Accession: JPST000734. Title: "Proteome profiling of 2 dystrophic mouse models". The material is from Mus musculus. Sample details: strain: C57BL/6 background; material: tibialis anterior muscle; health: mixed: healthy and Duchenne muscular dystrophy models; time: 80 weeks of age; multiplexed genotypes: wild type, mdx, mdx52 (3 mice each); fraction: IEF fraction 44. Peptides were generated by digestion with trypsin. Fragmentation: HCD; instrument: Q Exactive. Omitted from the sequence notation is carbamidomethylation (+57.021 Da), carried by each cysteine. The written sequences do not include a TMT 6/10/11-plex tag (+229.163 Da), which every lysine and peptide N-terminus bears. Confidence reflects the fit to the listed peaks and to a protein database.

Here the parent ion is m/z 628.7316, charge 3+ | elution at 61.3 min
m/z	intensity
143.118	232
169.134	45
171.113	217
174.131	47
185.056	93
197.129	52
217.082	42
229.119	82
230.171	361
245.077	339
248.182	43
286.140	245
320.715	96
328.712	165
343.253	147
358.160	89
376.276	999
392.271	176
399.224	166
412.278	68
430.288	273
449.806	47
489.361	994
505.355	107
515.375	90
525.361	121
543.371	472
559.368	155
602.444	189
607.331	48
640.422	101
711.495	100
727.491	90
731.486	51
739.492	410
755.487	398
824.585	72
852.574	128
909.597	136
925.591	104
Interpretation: unidentified